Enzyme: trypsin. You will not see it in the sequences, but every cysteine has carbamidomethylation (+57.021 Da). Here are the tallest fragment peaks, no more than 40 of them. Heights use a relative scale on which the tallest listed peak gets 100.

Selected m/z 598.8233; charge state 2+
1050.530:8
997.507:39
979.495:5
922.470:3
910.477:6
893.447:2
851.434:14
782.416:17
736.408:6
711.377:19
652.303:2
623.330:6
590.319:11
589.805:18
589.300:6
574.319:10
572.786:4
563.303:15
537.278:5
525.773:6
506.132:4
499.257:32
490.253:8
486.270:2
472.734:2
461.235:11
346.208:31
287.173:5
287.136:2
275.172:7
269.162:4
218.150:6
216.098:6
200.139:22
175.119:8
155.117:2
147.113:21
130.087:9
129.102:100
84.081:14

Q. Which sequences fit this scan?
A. AKSQAHIDAGAK
Match confidence: firm
Other contenders: n/a

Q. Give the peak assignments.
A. {"y(1)-H2O": 129.10, "y(10)": 997.51, "y(10) 2+": 499.26, "y(4)": 346.21, "b(2)": 200.14, "y(1)": 147.11, "y(7)": 711.38, "y(8)": 782.42, "y(11) 2+": 563.30, "b(8)": 851.43, "imm K-NH3": 84.08, "precursor-NH3 2+": 590.32, "y(5)": 461.24, "y(6)": 574.32, "y(1)-NH3": 130.09, "b(11)": 1050.53, "b(10) 2+": 490.25, "y(3)": 275.17, "b(6)": 623.33, "b(7)": 736.41, "y(2)": 218.15, "b(11) 2+": 525.77, "SQ internal": 216.10, "y(9)": 910.48, "b(10)": 979.50, "b(3)": 287.17, "b(3)-H2O": 269.16, "b(9)": 922.47, "b(5)": 486.27, "SQA internal": 287.14, "y(9)-NH3": 893.45}

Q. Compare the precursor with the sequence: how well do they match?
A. Calculated m/z 598.8227 implies an error of +0.9 ppm.

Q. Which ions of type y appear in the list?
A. y1, y2, y3, y4, y5, y6, y7, y8, y9, y10 and y11.